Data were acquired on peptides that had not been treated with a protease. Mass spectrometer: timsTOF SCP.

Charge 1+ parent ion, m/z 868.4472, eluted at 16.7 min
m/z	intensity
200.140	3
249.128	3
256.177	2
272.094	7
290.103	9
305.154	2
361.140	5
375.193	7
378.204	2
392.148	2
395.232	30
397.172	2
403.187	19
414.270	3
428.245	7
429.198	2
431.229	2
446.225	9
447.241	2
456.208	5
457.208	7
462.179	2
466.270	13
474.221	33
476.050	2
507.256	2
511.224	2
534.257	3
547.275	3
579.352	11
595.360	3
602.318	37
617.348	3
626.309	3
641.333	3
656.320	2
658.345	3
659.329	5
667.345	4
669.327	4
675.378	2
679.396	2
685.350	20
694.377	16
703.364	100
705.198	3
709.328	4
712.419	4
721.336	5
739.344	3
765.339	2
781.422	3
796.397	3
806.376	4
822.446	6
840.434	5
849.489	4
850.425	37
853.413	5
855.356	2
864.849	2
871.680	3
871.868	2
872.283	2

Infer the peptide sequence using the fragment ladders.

The neutral mass is 867.440 Da for the 1+ precursor at m/z 868.4472.

y series | from C-terminus | start H2O + H+ (19.018):
y? 395.232: +376.214 = unidentified residues
y? 466.270: +71.038 = A
y? 579.352: +113.082 = L/I
y? 694.377: +115.025 = D
y? 781.422: +87.045 = S
MH+ minus the last y ion: 87.03 = S

b series, reading in from the N-terminus, initial value a proton (1.007):
b? 290.103: +289.096 = a mass that would fit C + W
b? 403.187: +113.084 = L/I
b? 474.221: +71.034 = A
b? 602.318: +128.097 = K
b? 703.364: +101.046 = T
The last b ion falls 147.07 short of MH+ minus water, which corresponds to F

The assignment is SSDIAKTF, and calculation gives its mass as 867.434 Da. The mass differences alone cannot distinguish L from I.

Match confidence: confident, 99%
Labelled peaks: 703.364 (b7), 602.318 (b6), 850.425 (precursor-H2O), 474.221 (b5), 395.232 (y3), 685.350 (b7-H2O), 403.187 (b4), 694.377 (y6), 466.270 (y4), 579.352 (y5), 290.103 (b3), 446.225 (a5), 375.193 (a4), 456.208 (b5-H2O), 781.422 (y7), 249.128 (y2-H2O), 414.270 (int. IAKT), 200.140 (int. AK), 675.378 (a7)